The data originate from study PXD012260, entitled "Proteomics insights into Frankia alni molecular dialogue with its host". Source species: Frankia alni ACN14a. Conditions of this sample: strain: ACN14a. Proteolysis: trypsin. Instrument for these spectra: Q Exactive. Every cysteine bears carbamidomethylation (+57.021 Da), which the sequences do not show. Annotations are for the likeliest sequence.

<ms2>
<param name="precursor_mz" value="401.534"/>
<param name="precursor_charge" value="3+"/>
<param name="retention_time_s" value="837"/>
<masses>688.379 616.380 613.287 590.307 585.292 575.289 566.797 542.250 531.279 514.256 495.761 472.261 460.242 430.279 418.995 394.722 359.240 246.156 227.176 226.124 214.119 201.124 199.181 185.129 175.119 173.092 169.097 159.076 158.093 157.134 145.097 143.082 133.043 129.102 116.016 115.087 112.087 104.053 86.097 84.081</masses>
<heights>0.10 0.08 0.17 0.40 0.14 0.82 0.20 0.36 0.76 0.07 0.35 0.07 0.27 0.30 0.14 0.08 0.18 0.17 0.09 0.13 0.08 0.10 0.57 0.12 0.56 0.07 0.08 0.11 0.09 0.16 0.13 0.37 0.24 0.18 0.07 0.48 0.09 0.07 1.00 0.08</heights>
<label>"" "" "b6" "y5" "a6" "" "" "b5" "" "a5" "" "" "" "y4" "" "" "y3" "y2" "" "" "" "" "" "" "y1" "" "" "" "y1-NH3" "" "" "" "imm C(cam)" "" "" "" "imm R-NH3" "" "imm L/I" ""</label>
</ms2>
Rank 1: RPACGACALAR, firm
Chemical formula: C47H83N19O14S2; Calculated mass: 1201.5808 Da; Intensity explained: 39%; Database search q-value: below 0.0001; Organism: Frankia alni; Observed mass: 1201.580 Da; Residues the ladder does not order: R1-G5